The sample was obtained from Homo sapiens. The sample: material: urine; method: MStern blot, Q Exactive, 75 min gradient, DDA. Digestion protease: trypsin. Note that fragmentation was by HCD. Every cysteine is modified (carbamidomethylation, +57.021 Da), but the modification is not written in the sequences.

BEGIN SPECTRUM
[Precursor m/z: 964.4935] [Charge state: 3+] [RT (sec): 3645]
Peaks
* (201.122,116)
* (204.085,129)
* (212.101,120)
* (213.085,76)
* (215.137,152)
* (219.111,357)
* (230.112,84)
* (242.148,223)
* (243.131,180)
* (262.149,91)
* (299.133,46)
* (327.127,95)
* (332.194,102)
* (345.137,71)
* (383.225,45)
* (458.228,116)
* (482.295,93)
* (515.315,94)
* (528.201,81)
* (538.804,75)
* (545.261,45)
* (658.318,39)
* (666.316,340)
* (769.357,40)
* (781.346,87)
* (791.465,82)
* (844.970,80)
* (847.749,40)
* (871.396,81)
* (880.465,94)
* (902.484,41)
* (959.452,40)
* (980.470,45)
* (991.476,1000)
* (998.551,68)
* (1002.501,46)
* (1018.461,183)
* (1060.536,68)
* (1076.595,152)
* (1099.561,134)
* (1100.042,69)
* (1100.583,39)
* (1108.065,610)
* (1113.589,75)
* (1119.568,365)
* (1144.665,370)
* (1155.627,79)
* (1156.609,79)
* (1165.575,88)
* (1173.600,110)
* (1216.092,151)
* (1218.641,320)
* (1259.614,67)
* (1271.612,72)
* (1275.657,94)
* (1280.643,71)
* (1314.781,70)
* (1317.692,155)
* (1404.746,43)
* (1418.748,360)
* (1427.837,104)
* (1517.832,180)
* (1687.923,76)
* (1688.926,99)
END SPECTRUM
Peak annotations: 666.316 -> y5+, 781.346 -> y6+, 991.476 -> y8+, 1119.568 -> y9+, 1218.641 -> y10+, 1317.692 -> y11+, 1418.748 -> y12+, 1517.832 -> y13+, 1687.923 -> y15+, 1002.501 -> y18++, 1108.065 -> y20++, 1165.575 -> y21++, 1216.092 -> y22++, 219.111 -> b2+, 332.194 -> b3+, 1099.561 -> y20-NH3++, 1271.612 -> y23-NH3++, 658.318 -> b6-H2O+, 201.122 -> internal-VT, 212.101 -> internal-PN, 213.085 -> internal-DP, 230.112 -> internal-QT, 242.148 -> internal-IQ, 299.133 -> internal-PNS, 327.127 -> internal-DPN, 345.137 -> internal-QTD, 528.201 -> internal-PNSND, 1688.926 -> y15+ isotope
Likeliest peptide: FAIQTDPNSNDGLVTVVKPIDFETNR via the M+1 peak
Conf.: 0.90
Alternative assignments: n/a
Modified residues: none; Chemical formula: C127H200N34O43; Calculated monoisotopic mass: 2889.4509 Da; Intensity explained: 62%; Source protein: Cadherin-2 (CDH2, P19022); Protein positions: 431-456; Protein's organism: Homo sapiens